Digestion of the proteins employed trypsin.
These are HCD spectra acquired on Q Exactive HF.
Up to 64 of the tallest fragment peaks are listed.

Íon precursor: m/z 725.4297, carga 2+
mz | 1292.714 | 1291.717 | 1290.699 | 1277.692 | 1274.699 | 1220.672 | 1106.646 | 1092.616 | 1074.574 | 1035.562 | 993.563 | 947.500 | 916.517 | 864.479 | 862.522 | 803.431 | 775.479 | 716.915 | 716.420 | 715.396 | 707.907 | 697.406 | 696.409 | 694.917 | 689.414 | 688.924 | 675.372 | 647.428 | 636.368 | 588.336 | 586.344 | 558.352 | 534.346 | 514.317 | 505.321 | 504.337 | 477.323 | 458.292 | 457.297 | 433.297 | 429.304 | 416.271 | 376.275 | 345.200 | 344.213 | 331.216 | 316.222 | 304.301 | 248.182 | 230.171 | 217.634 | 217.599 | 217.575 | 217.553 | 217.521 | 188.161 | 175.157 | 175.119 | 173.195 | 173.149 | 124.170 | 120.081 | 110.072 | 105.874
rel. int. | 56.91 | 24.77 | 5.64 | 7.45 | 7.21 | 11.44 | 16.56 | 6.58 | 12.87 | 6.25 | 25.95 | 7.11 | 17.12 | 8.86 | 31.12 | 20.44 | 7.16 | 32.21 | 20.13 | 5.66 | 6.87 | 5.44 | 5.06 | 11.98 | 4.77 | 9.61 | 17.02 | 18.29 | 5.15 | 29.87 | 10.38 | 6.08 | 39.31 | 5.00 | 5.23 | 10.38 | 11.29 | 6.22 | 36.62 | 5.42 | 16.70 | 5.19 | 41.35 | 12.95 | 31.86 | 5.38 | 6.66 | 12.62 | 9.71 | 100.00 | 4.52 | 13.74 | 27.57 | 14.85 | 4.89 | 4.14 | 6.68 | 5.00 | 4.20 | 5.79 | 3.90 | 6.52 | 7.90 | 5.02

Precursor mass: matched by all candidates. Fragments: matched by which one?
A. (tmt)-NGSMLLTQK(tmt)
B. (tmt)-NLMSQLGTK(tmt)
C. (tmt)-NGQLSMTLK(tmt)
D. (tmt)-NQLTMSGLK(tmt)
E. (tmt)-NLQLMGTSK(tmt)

Candidate B. The b and y ion matches total 6 for A, 15 for B, 4 for C, 4 for D and 6 for E.

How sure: very high, 99%
Peaks accounted for: tag ion at 230.171 | a1 at 316.222 | b1 at 344.213 | y1 at 376.275 | a2 at 429.304 | b2 at 457.297 | y2 at 477.323 | y3 at 534.346 | b3 at 588.336 | y4 at 647.428 | b4 at 675.372 | parent-H2O(2+) at 716.420 | parent-NH3(2+) at 716.915 | y5 at 775.479 | b5 at 803.431 | y6 at 862.522 | b6 at 916.517 | y7 at 993.563 | b8 at 1074.574 | y8 at 1106.646